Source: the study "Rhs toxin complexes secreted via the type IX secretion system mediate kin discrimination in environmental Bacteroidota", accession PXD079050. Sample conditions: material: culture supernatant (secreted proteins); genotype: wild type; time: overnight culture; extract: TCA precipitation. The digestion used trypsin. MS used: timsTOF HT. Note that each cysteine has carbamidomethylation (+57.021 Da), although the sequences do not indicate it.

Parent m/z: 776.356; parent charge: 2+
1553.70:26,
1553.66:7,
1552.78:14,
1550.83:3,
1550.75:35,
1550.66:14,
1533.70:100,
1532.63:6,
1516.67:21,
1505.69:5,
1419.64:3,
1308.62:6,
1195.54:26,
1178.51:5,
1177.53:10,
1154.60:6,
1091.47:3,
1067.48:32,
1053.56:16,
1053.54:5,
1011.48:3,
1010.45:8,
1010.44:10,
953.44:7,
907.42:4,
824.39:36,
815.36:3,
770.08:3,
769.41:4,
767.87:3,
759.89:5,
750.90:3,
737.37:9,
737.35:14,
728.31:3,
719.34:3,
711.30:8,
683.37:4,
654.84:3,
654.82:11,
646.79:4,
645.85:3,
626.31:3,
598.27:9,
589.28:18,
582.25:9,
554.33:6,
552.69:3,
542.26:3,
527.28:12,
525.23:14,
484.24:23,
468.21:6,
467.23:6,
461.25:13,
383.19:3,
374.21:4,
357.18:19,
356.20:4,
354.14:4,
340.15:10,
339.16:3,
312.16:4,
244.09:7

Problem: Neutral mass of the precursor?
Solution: 1550.697 Da, i.e. (m/z − 1.00728) × 2.

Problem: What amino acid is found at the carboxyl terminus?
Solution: R, that is, arginine.

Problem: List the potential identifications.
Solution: QDIQGGESFESQAR (confident)

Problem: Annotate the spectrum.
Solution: 244.09 -> b(2), 339.16 -> b(3)-H2O, 340.15 -> b(3)-NH3, 356.20 -> int(IQGG), 357.18 -> b(3), 374.21 -> y(3), 461.25 -> y(4), 467.23 -> b(4)-H2O, 468.21 -> b(4)-NH3, 525.23 -> b(5)-NH3, 542.26 -> b(5), 582.25 -> b(6)-NH3, 598.27 -> y(11)++, 654.82 -> y(12)++, 711.30 -> b(7)-NH3, 719.34 -> y(6)-H2O, 728.31 -> b(7), 737.35 -> y(6), 815.36 -> b(8), 824.39 -> y(7), 953.44 -> y(8), 1010.45 -> y(9), 1067.48 -> y(10), 1091.47 -> b(10), 1177.53 -> y(11)-H2O, 1178.51 -> b(11), 1195.54 -> y(11), 1308.62 -> y(12)